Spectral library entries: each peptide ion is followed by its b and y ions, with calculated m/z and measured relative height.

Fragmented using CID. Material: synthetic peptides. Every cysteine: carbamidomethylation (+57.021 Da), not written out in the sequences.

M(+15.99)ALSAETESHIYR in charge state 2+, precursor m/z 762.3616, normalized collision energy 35
1192.559|100 = y10
905.448|66 = y7
1034.490|66 = y8
653.325|52 = y11++
1105.527|52 = y9
675.357|50 = y5
332.164|27 = b3
588.325|27 = y4
338.182|25 = y2
804.400|25 = y6
1186.541|25 = b11
451.266|18 = y3
596.783|18 = y10++
1305.643|18 = y11
619.276|11 = b6
1073.457|11 = b10
1349.604|11 = b12
419.196|9 = b4
720.323|7 = b7
219.080|5 = b2
490.233|5 = b5
553.267|5 = y9++
688.844|5 = y12++
849.366|5 = b8
936.398|5 = b9

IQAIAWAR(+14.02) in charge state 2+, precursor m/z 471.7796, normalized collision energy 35
701.409|100 = y6
242.150|38 = b2
517.288|30 = y4
630.372|23 = y5
313.187|21 = b3
426.271|13 = b4
446.251|13 = y3
415.238|7 = y7++
260.172|5 = y2
497.308|5 = b5
683.388|2 = b6
189.135|1 = y1
754.425|1 = b7
829.468|1 = y7

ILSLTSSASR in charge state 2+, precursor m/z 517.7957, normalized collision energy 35
608.300|100 = y6
721.384|53 = y7
507.252|48 = y5
314.207|47 = b3
427.292|44 = b4
420.220|23 = y4
333.188|17 = y3
262.151|11 = y2
528.339|11 = b5
615.371|10 = b6
702.403|6 = b7
773.440|6 = b8
175.119|3 = y1
227.175|3 = b2
404.712|2 = y8++
461.254|2 = y9++
860.472|2 = b9
304.654|1 = y6++
361.196|1 = y7++